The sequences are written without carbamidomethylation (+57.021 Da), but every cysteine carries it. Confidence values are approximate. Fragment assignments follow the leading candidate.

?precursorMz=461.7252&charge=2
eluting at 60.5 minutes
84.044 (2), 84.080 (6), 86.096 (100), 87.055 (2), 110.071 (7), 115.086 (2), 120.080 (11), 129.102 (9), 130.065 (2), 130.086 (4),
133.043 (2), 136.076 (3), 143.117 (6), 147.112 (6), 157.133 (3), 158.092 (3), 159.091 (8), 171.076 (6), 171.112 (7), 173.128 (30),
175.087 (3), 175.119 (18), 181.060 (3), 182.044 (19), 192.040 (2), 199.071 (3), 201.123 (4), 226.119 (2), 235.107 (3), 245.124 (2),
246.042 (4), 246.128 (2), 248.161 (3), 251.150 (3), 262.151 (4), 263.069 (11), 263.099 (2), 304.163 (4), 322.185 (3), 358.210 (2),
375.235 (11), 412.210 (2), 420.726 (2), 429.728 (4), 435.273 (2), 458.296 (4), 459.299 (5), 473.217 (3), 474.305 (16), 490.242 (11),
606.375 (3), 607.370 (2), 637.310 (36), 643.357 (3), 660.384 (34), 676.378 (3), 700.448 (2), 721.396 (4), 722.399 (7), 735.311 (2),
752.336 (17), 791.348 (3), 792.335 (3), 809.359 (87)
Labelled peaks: 175.119 [y1 +R], 304.163 [y2 +E], 490.242 [y3 +W], 637.310 [y4 +F], 752.336 [y5 +D], 809.359 [y6 +G], 171.112 [b2 +IG], 158.092 [y1-NH3], 473.217 [y3-NH3], 735.311 [y5-NH3], 791.348 [y6-H2O], 792.335 [y6-NH3], 143.117 [a2], 84.044 [E-H2O immonium], 86.096 [L/I immonium], 120.080 [F immonium], 159.091 [W immonium]
Candidates: {"IGDFWER": 0.99}
PTMs: none
Monoisotopic mass: 921.4345 Da
Mass error: +1.5 ppm
Share of listed intensity explained: 55%
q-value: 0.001
From protein: Dense granule protein GRA12 (GRA12, S8GHD8)
Residues: 279-285
Taxon: Toxoplasma gondii
Observed mass: 921.436 Da
Residues whose order the peaks leave open: none

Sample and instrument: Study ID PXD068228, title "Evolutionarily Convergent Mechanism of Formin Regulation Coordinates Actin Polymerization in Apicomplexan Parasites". The sample under study is from Toxoplasma gondii ME49. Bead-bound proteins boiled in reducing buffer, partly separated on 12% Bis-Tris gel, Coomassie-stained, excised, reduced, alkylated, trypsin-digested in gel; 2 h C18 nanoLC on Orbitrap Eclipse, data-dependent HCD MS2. The enzyme used for digestion was trypsin. Spectra were acquired on Orbitrap Eclipse.